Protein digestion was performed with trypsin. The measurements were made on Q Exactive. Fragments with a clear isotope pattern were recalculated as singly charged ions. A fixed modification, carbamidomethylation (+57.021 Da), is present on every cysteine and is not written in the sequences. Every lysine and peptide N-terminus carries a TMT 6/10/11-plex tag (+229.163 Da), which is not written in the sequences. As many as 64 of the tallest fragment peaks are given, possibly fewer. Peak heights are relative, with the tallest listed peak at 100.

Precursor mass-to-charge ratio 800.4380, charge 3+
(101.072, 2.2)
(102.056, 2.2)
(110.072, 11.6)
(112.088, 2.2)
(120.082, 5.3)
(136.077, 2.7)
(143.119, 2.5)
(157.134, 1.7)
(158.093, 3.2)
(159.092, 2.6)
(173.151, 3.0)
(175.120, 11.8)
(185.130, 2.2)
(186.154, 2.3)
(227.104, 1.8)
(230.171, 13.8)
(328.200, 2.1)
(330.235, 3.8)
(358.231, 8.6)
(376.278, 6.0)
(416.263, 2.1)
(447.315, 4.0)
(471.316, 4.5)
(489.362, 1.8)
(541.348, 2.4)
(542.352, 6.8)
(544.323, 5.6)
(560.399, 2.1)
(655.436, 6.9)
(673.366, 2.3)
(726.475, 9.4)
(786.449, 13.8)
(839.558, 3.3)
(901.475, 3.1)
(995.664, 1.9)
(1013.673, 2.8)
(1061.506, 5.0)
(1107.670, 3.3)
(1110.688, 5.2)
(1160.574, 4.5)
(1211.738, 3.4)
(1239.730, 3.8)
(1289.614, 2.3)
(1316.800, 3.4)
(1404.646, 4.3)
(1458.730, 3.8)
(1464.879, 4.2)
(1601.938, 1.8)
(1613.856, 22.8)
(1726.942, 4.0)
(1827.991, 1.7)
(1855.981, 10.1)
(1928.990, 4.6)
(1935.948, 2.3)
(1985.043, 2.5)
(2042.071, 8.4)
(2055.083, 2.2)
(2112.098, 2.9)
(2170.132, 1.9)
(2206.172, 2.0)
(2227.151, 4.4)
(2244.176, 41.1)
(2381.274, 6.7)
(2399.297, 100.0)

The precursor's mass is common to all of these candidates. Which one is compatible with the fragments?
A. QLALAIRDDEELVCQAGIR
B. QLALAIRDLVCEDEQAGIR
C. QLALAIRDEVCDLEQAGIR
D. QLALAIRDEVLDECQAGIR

QLALAIRDEVCDLEQAGIR, labeled C. How many b and y ions does each candidate match? 18 for A, 20 for B, 26 for C and 21 for D.

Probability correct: 99%
Ion assignments: imm. Q 101.072, imm. E 102.056, imm. R-NH3 112.088, y1-NH3 158.093, y1 175.120, tag ion 230.171, y3-NH3 328.200, a1 330.235, b1 358.231, y4 416.263, b2 471.316, b3 542.352, y5 544.323, b4 655.436, y6 673.366, b5 726.475, y7 786.449, b6 839.558, y8 901.475, b7 995.664, y9 1061.506, b8 1110.688, y10 1160.574, a9 1211.738, b9 1239.730, y11 1289.614, y12 1404.646, b12 1613.856, b13 1726.942, a14 1827.991, b14 1855.981, y17 1928.990, y18 2042.071, b16 2055.083, b17 2112.098, precursor 2399.297